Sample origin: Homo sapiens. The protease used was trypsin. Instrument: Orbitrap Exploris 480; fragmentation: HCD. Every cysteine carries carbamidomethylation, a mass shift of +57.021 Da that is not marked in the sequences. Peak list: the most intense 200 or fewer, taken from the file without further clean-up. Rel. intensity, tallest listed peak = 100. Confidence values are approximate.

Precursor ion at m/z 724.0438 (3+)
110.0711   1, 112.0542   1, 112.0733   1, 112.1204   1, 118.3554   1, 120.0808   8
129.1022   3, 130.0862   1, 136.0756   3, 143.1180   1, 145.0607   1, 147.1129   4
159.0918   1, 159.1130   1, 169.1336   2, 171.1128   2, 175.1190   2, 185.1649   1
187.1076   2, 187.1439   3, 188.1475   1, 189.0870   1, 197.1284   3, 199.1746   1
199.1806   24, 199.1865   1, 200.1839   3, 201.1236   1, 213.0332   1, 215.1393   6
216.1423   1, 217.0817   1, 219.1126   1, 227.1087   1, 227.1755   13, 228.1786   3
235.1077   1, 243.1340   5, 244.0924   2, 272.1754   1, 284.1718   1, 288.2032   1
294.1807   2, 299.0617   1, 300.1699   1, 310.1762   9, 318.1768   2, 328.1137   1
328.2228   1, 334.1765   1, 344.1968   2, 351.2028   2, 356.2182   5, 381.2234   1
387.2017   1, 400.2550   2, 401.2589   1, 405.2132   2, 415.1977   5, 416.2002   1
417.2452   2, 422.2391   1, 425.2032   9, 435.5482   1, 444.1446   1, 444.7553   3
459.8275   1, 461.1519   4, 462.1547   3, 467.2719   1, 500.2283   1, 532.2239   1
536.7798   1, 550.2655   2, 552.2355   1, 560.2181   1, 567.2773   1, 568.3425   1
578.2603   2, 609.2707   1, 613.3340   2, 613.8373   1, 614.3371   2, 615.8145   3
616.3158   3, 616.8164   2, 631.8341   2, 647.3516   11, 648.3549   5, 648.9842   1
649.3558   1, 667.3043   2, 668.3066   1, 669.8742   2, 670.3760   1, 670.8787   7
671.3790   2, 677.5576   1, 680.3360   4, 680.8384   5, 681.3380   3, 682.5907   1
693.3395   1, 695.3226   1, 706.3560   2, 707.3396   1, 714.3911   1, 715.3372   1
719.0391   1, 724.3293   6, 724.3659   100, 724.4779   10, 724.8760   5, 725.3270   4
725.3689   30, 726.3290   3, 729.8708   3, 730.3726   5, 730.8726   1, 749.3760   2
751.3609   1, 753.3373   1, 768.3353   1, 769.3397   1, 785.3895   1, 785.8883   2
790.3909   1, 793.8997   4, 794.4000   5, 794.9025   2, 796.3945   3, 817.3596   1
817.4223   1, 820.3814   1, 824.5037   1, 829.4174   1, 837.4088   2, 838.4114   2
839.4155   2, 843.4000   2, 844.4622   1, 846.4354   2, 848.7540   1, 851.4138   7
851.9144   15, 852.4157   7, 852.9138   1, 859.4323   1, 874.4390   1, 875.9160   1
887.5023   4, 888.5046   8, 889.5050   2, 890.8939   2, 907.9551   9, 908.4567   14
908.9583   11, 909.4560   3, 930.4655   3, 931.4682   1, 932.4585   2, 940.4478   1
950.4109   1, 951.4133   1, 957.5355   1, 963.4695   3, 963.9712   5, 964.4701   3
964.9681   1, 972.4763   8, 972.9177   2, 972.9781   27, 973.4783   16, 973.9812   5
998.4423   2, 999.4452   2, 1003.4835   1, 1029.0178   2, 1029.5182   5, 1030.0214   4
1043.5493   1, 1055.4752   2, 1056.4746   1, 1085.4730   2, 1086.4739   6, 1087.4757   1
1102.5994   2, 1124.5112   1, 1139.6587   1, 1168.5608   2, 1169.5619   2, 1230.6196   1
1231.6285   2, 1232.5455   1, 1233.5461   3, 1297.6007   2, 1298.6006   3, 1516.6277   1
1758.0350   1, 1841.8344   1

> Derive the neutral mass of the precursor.
The expression (m/z − 1.00728) × 3 evaluates to 2169.110 Da.

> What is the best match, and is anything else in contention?
1. LLELDQVEGTGRPDPQAGFK - 99%

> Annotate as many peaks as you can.
120.0808: immonium F, 129.1022: y1-H2O, 130.0862: y1-NH3, 147.1129: y1, 199.1806: a2, 200.1839: a2 M+1, 227.1755: b2, 228.1786: b2 M+1, 294.1807: y2, 328.2228: a3, 334.1765: y3-NH3, 351.2028: y3, 356.2182: b3, 405.2132: y4-NH3, 422.2391: y4, 536.7798: y10++, 615.8145: y12++, 616.3158: y12++ M+1, 616.8164: y12++ M+2, 647.3516: y6, 648.3549: y6 M+1, 649.3558: y6 M+2, 680.3360: y13++, 680.8384: y13++ M+1, 681.3380: y13++ M+2, 729.8708: y14++, 785.3895: y15-NH3++, 785.8883: y15-NH3++ M+1, 793.8997: y15++, 794.4000: y15++ M+1, 794.9025: y15++ M+2, 851.4138: y16++, 859.4323: y8, 907.9551: y17++, 908.4567: y17++ M+1, 908.9583: y17++ M+2, 909.4560: y17++ M+3, 930.4655: b18-NH3++, 963.4695: y18-H2O++, 963.9712: y18-NH3++, 964.4701: y18-NH3++ M+1, 964.9681: y18-NH3++ M+2, 972.4763: y18++, 1029.0178: y19++, 1230.6196: y12
Likely interfering peptide: DTEDVPM[Oxidation]ILVGNK, 2+, precursor 723.86. Ions: 217.0817: b2, 318.1768: y3, 417.2452: y4, 461.1519: b4, 560.2181: b5, 887.5023: y8